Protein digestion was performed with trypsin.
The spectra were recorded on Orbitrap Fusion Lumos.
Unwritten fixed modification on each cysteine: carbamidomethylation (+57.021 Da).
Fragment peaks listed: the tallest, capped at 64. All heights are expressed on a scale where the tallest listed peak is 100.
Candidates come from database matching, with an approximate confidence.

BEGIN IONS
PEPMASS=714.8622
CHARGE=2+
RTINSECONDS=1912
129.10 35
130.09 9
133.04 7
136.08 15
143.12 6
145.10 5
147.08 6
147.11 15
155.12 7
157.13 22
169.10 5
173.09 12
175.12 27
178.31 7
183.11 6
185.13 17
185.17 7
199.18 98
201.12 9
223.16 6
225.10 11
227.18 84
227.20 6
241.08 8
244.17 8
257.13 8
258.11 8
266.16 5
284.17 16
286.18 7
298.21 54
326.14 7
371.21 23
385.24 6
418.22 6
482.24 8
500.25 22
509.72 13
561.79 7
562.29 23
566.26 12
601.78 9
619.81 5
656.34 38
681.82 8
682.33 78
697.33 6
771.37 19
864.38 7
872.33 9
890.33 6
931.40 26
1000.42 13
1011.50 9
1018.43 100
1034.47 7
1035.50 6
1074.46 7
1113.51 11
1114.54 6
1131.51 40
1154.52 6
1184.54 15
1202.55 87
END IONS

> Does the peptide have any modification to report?
No, nothing to report.

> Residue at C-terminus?
Lysine (K).

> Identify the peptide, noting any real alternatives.
* LIALSCDGVESHK, probability 99%

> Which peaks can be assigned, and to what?
129.10 → y1-H2O
130.09 → y1-NH3
133.04 → Imm-C(cam)
147.11 → y1
157.13 → internal-IA-CO
183.11 → internal-LS-H2O
185.13 → internal-IA
199.18 → a2
201.12 → internal-LS
225.10 → internal-SH
227.18 → b2
266.16 → y2-H2O
284.17 → y2
298.21 → b3
371.21 → y3
385.24 → internal-IALS
482.24 → y4-H2O
500.25 → y4
509.72 → y9²⁺
566.26 → y10²⁺
601.78 → y11²⁺
656.34 → y6
771.37 → y7
931.40 → y8
1000.42 → y9-H2O
1018.43 → y9
1113.51 → y10-H2O
1131.51 → y10
1184.54 → y11-H2O
1202.55 → y11

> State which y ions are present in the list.
y1, y2, y3, y4, y6, y7, y8, y9, y10 and y11.

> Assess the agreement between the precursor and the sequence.
Theoretical m/z 714.8612; mass error +1.4 ppm.